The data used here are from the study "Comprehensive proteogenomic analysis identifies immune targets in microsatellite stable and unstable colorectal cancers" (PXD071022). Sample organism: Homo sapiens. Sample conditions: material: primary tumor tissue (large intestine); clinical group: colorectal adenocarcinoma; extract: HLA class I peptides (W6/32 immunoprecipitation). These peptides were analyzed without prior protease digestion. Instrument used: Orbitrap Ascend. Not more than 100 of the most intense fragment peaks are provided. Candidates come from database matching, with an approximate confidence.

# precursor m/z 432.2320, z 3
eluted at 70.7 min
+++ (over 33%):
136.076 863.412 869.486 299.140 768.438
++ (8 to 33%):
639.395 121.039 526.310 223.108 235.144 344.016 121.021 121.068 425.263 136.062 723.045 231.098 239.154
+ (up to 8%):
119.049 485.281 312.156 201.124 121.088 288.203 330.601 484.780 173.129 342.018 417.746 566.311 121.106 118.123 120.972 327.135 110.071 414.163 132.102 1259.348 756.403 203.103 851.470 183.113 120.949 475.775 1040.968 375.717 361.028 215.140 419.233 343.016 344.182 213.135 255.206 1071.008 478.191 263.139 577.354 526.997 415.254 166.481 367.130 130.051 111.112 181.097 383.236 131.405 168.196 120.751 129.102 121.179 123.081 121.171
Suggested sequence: YYVTELTHRI (99%)
Theoretical neutral mass: 1293.6717 Da; Mass error: +1.9 ppm; Matched intensity: 54%; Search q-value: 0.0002; Measured neutral mass: 1293.674 Da
Peaks accounted for: 136.08 is immonium Y, 869.49 is y7, 299.14 is a2, 768.44 is y6, 639.40 is y5, 526.31 is y4, 235.14 is int(YV-CO), 425.26 is y3, 231.10 is int(TE), 201.12 is int(VT), 288.20 is y2, 484.78 is y8^2, 173.13 is int(VT-CO), 566.31 is y9^2, 327.14 is b2, 110.07 is immonium H, 132.10 is y1, 203.10 is int(TE-CO), 851.47 is y7-H2O, 183.11 is int(VT-H2O), 475.78 is y8-H2O^2, 375.72 is y6-H2O^2, 215.14 is int(LT), 344.18 is int(TEL), 213.14 is y3^2, 263.14 is int(YV)